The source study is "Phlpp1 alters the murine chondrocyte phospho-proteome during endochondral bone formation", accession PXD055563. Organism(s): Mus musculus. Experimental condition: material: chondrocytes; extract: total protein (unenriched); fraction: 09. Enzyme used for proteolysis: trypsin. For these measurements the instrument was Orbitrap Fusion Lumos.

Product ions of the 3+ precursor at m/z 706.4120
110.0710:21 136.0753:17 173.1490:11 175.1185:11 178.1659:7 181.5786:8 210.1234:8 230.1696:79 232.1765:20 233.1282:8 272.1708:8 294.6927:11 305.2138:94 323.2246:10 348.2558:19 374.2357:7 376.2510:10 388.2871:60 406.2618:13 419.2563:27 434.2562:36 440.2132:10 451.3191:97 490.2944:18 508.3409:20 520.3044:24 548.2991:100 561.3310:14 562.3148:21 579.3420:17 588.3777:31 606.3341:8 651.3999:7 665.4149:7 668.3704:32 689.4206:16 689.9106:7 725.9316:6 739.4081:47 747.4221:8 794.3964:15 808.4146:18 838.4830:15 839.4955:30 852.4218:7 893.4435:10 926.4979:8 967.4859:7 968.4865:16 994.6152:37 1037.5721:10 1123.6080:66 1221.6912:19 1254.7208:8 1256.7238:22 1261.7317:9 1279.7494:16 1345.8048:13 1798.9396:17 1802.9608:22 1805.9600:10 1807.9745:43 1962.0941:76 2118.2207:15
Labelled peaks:
ion	m/z
y1 +K(tmtpro)	451.3191
y2 +G	508.3409
y3 +C(cam)	668.3704
y4 +A	739.4081
y5 +V	838.4830
y8 +PST	1123.6080
b1 +(tmtpro)-E	434.2562
b2 +Q	562.3148
b3 +K(tmtpro)	994.6152
b6 +PST	1279.7494
b7^2 +V	689.9106
b6-18	1261.7317
a1	406.2618
whole tag	305.2138
Likeliest peptide: (tmtpro)-EQK(tmtpro)PSTVAC(cam)GK(tmtpro)
How sure: high, 99%
Modified residues: a TMTpro tag on the N-terminus, a TMTpro tag on K3, carbamidomethylation on C9 and a TMTpro tag on K11
Chemical formula: C73[13C]21H160N18[15N]6O27S
Calculated monoisotopic mass: 2116.2132 Da
From protein: La-related protein 4B (Larp4b, Q6A0A2)
Protein's organism: Mus musculus
Stretches of unproven order: P4-T6